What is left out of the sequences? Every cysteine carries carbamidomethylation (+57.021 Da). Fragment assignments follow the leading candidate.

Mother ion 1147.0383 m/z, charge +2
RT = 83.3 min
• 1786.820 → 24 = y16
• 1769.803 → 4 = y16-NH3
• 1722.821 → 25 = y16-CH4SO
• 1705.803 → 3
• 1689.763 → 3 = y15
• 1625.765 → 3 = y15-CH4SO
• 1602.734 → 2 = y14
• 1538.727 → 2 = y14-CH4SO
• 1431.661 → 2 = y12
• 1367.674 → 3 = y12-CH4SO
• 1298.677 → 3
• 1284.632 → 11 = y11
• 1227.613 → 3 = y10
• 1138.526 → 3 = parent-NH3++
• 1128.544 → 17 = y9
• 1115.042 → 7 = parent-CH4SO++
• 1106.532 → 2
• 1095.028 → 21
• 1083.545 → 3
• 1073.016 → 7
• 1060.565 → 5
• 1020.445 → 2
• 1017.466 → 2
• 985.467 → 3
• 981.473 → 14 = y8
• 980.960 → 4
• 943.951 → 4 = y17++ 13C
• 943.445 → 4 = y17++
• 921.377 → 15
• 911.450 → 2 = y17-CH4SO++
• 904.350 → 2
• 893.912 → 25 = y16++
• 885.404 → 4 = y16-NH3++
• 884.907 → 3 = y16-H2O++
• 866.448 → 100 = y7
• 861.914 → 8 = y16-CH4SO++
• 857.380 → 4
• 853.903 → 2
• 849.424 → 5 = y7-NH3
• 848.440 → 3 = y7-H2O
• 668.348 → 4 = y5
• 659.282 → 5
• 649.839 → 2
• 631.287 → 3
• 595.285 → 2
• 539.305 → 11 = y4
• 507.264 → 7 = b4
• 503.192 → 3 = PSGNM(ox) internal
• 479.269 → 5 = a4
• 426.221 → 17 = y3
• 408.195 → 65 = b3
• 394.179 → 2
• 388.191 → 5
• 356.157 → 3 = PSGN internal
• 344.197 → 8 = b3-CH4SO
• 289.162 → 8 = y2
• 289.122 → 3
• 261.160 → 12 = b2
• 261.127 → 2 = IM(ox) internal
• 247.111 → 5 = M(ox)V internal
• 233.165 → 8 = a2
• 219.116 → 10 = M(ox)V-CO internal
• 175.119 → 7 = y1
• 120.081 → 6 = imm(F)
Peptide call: FIM(ox)VPSGNM(ox)GVFDPTEIHNR
Assignment confidence: secure, 99%
Other contenders: nothing close
Modified residues: oxidation on M3 and oxidation on M9
Chemical formula: C100H153N27O31S2
Matched intensity: 82%
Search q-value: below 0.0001
Observed mass: 2292.062 Da
Order not fixed by the main ion series: F1-I2, G7-N8, P14-T15

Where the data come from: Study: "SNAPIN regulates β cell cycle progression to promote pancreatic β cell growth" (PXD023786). Species of origin: Mus musculus. Sample conditions: strain: Min6; material: pancreatic beta cell line cells; treatment: anti-Flag pull-down; extract: Flag immunoprecipitation eluate. Protease for the digest: trypsin. Mass spectrometer: Orbitrap Fusion Lumos. Fragmentation method: HCD.